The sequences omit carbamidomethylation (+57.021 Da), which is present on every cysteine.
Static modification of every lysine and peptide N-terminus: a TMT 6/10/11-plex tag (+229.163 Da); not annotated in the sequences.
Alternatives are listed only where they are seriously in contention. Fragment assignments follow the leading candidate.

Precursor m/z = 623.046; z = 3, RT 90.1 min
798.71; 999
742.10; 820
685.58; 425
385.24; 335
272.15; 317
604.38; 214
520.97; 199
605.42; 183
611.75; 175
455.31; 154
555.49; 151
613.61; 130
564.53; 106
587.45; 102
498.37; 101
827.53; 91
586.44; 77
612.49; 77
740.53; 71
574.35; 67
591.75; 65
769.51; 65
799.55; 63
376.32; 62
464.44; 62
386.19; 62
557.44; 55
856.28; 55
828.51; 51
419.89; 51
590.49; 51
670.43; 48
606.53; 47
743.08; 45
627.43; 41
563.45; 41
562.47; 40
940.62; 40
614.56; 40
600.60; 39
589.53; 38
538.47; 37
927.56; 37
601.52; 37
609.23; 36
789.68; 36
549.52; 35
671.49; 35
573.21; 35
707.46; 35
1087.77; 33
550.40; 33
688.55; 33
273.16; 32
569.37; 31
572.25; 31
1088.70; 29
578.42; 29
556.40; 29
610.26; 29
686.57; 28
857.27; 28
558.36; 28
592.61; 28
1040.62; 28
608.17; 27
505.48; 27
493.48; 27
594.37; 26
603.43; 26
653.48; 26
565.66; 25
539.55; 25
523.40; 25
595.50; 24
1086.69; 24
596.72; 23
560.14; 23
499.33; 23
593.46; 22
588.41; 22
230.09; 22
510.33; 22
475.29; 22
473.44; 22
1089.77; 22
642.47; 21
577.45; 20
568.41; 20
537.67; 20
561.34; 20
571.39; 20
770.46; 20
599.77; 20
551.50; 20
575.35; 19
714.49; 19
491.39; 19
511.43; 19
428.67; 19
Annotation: 272.15 = y2; 385.24 = y3; 498.37 = y4; 627.43 = y5; 740.53 = y6; 827.53 = y7; 940.62 = y8; 613.61 = b4; 670.43 = b5; 769.51 = b6; 927.56 = b8; 1040.62 = b9; 520.97 = b9²⁺; 564.53 = b10²⁺; 685.58 = b12²⁺; 742.10 = b13²⁺; 798.71 = b14²⁺; 455.31 = b8-H2O²⁺; 555.49 = b10-H2O²⁺; 386.19 = y3 13C; 499.33 = y4 13C; 614.56 = b4 13C; 770.46 = b6 13C
Putative peptide: LAAQGVSALSLELIPR
Reliability: near certain, 99%
Chemical formula: C81[13C]4H148N21[15N]O24; From protein: proton-translocating NAD(P)(+) transhydrogenase (Synpcc7942_1612, Q31MS7); Species: Synechococcus elongatus; Precursor neutral mass: 1866.116 Da; Order not shown by the fragments: L1-Q4, S7-A8, P15-R16

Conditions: Sample species: Synechococcus elongatus PCC 7942 = FACHB-805. Sample conditions: strain: PCC 7942; time: dusk; extract: insoluble pellet fraction. Protein digestion was performed with trypsin. Run on Orbitrap Fusion Lumos, fragmented with CID. Fragments were measured at unit resolution, so match them within 0.5 m/z.